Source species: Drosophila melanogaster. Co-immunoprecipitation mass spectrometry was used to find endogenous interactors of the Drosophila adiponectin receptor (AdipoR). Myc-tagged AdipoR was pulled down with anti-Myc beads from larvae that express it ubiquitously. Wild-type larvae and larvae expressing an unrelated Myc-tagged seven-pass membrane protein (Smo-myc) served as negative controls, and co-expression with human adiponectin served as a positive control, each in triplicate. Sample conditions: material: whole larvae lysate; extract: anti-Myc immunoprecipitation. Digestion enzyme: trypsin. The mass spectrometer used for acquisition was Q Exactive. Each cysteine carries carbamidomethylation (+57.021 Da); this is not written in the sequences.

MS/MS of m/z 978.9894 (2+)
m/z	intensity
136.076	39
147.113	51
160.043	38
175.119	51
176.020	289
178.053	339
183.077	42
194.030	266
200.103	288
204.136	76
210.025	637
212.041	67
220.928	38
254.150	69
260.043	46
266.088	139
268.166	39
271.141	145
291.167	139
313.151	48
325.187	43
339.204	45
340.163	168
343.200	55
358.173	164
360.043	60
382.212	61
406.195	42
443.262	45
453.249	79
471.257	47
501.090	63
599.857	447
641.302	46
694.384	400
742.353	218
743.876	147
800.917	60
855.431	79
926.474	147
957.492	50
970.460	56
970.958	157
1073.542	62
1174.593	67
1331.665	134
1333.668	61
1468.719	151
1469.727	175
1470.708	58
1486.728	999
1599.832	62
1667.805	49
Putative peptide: AQASLPTNTFAITGHGENK
Estimated probability: 99%
Modifications: none; Theoretical neutral mass: 1955.9701 Da; Precursor error: -3.0 ppm; Organism: Drosophila melanogaster; Measured neutral mass: 1955.964 Da; Residues whose order the peaks leave open: A1-Q2, P6-N8, G14-N18
Matched peaks:
136.076	39	n/a
147.113	51	y1
160.043	38	n/a
175.119	51	n/a
176.020	289	n/a
178.053	339	n/a
183.077	42	b2-NH3
194.030	266	n/a
200.103	288	b2
204.136	76	n/a
210.025	637	n/a
212.041	67	n/a
220.928	38	n/a
254.150	69	n/a
260.043	46	n/a
266.088	139	n/a
268.166	39	n/a
271.141	145	b3
291.167	139	n/a
313.151	48	internal PTN
325.187	43	n/a
339.204	45	n/a
340.163	168	b4-H2O
343.200	55	internal AITG
358.173	164	b4
360.043	60	n/a
382.212	61	n/a
406.195	42	n/a
443.262	45	a5
453.249	79	b5-H2O
471.257	47	b5
501.090	63	n/a
599.857	447	n/a
641.302	46	y6
694.384	400	n/a
742.353	218	y7
743.876	147	y14²⁺
800.917	60	n/a
855.431	79	y8
926.474	147	y9
957.492	50	n/a
970.460	56	n/a
970.958	157	n/a
1073.542	62	y10
1174.593	67	y11
1331.665	134	n/a
1333.668	61	n/a
1468.719	151	y14-H2O
1469.727	175	y14-NH3
1470.708	58	n/a
1486.728	999	y14
1599.832	62	y15
1667.805	49	n/a